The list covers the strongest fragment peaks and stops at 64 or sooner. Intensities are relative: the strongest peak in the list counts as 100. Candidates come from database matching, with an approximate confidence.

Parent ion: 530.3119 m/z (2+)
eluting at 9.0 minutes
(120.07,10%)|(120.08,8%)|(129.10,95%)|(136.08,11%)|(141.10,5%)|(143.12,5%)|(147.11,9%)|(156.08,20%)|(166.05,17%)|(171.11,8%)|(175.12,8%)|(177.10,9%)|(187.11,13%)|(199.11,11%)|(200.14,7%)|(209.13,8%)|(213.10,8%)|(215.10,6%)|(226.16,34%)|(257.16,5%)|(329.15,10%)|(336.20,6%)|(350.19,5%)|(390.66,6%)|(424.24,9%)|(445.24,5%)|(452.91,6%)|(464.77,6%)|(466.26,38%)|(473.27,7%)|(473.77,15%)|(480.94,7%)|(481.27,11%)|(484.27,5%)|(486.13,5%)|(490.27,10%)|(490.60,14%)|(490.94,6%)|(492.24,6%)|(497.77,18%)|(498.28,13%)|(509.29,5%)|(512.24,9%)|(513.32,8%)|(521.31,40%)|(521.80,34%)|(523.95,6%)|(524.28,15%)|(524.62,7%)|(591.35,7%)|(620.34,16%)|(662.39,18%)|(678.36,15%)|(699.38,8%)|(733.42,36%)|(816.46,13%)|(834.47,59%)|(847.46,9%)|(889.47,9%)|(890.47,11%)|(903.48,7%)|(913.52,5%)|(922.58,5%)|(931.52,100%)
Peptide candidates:
1. KPTAATRTTL [firm, 99%]
Formula: C45H82N14O15 | Monoisotopic mass: 1058.6084 Da | Precursor mass error: +0.8 ppm | Explained intensity: 45% | Cleavages seen: 6 of 9 | From protein: Leukocyte receptor cluster member 9 (LENG9, Q96B70) | Precursor neutral mass: 1058.609 Da | Residues the ladder does not order: T6-T9
Fragment ions:
171.11,internal PT-CO
199.11,internal PT
209.13,b2-NH3
226.16,b2
464.77,b9(2+)
466.26,y9(2+)
473.27,y4-NH3
521.31,prec-H2O(2+)
521.80,prec-NH3(2+)
591.35,y5
662.39,y6
733.42,y7
816.46,y8-H2O
834.47,y8
913.52,y9-H2O
931.52,y9

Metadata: Sample: Homo sapiens. The sample: strain: LP-1; material: cell line MHC class I immunopeptides; extract: 35% acetonitrile C18 elution. Digestion enzyme: none used. MS/MS on Q Exactive, fragmentation by HCD.